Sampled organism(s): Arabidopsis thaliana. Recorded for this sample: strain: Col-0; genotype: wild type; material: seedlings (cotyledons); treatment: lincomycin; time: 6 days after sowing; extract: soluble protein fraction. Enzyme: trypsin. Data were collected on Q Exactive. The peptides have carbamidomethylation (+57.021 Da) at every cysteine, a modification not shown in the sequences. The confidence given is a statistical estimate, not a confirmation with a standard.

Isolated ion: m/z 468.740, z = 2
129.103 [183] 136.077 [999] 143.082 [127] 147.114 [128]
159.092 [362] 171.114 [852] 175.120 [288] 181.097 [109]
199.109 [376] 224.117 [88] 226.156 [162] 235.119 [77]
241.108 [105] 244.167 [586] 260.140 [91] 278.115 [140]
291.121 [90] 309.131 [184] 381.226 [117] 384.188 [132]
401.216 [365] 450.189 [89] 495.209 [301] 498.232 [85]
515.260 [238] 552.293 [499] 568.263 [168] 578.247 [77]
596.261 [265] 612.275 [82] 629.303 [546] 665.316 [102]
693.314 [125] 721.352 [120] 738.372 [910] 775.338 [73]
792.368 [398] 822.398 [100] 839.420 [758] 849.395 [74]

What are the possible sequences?
PTWGNHPK
Match confidence: secure, 99%
Close rivals: nothing close

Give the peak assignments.
- 147.114: y1 +K
- 244.167: y2 +P
- 381.226: y3 +H
- 552.293: y5 +GN
- 738.372: y6 +W
- 839.420: y7 +T
- 199.109: b2 +PT
- 693.314: b6
- 129.103: y1-18
- 226.156: y2-18
- 721.352: y6-17
- 822.398: y7-17
- 181.097: b2-18
- 171.114: a2
- 665.316: a6
- 235.119: internal-HP
- 309.131: internal-GNH
- 495.209: internal-WGNH
- 159.092: Imm-W

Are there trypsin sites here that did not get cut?
The peptide contains none.

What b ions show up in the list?
b2 and b6.

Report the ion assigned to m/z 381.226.
Identity of m/z 381.226: y3 - the last 3 residues (HPK), charge 1+.